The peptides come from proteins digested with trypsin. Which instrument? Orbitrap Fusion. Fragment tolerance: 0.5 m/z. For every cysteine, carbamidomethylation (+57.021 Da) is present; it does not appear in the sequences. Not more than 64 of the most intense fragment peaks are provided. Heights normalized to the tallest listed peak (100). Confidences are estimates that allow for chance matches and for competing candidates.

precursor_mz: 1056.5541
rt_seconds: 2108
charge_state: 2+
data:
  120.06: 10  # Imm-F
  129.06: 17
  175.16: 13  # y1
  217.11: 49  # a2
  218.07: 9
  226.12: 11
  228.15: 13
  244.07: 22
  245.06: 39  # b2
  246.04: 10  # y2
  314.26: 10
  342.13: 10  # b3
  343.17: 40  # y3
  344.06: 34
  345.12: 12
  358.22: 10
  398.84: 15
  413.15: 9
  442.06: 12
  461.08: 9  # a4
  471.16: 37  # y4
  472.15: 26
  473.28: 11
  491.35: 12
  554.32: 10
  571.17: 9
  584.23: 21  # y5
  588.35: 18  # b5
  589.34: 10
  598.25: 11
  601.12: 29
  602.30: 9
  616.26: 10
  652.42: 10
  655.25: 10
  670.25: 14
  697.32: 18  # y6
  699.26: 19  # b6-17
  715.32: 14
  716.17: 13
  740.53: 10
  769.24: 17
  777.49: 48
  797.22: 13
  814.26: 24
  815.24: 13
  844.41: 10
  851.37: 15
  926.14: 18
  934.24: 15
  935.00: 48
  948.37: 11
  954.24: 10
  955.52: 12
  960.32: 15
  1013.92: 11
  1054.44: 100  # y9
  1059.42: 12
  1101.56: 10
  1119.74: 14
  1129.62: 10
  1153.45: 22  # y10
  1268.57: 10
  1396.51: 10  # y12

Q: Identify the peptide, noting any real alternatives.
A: {"MLPFVQENVPEMLLQPAR": "99%"}

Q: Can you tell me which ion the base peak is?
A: The signal at m/z 1054.44 is annotated y9: the last 9 residues (PEMLLQPAR), charge 1+.

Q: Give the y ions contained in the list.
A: y1, y2, y3, y4, y5, y6, y9, y10 and y12.

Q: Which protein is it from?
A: Uncharacterized protein (CG9114, C5I7B3, Drosophila melanogaster), residues 1 to 18; the same sequence is also encoded elsewhere (other genes: 1).